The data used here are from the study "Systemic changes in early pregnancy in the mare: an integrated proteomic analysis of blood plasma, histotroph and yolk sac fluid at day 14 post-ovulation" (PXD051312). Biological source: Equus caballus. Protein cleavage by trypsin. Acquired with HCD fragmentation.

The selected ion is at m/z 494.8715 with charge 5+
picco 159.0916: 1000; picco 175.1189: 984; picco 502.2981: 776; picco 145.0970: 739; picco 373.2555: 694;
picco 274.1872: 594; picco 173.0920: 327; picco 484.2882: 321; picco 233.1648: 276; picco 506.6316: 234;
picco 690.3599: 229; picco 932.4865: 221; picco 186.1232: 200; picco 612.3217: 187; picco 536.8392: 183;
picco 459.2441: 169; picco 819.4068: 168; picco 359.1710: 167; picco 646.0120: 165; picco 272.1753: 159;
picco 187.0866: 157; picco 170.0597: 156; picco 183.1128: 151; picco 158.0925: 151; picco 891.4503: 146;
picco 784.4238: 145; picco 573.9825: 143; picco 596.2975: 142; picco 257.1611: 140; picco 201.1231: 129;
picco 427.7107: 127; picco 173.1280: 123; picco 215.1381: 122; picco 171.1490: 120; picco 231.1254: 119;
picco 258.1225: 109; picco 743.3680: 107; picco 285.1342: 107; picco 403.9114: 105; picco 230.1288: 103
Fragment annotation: 145.0970 = a2+ | 158.0925 = y1-NH3+ | 159.0916 = W immonium | 173.0920 = b2+ | 175.1189 = y1+ | 186.1232 = int. GK | 230.1288 = int. AW-CO | 257.1611 = y2-NH3+ | 258.1225 = int. AW | 274.1872 = y2+ | 359.1710 = b3+ | 373.2555 = y3+ | 484.2882 = y4-H2O+ | 502.2981 = y4+ | 690.3599 = y6+ | 819.4068 = y7+ | 891.4503 = b8-H2O+ | 932.4865 = y8+
Best candidate: TAWLDGKHVVFGKVLEGMEVVR
Match confidence: 90%
Mods: none
Formula: C113H180N30O30S
Precursor mass error: +0.4 ppm
Bonds covered: 9 of 21
Protein: Peptidyl-prolyl cis-trans isomerase (PPIB, A5YBL8)
Position in protein: 159-180
Organism: Equus caballus
Neutral mass: 2469.321 Da
Order not fixed by the main ion series: T1-A2, L4-V14, G17-M18